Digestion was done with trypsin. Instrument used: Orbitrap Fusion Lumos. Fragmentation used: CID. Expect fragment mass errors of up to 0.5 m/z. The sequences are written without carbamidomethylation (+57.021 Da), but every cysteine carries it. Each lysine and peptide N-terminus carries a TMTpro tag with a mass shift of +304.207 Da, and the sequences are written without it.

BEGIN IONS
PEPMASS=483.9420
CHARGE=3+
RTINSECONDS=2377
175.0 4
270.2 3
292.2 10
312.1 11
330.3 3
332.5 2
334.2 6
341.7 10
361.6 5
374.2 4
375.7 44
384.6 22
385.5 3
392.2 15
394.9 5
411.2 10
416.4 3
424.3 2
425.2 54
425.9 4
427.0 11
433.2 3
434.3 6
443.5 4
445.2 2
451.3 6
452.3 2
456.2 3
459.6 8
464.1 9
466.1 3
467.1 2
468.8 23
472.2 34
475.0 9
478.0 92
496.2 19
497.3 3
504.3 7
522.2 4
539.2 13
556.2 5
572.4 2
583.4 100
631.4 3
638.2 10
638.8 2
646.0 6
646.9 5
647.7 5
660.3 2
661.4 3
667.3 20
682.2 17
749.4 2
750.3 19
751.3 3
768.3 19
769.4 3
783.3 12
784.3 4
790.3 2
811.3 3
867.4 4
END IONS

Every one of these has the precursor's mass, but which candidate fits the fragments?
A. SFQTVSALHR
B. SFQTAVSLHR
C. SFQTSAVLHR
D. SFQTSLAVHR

Answer: A

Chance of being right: 0.99
Fragment assignments:
175.0  y1
292.2  y5 2+
312.1  y2
341.7  y6 2+
384.6  b4 2+
392.2  b1 or y7 2+
425.2  y3
434.3  b5 2+
456.2  y8 2+
468.8  b6-H2O 2+
496.2  y4
497.3  y4 13C
539.2  b2
583.4  y5
638.2  b9 2+
667.3  b3
682.2  y6
750.3  b4-H2O
768.3  b4
769.4  b4 13C
783.3  y7
784.3  y7 13C
867.4  b5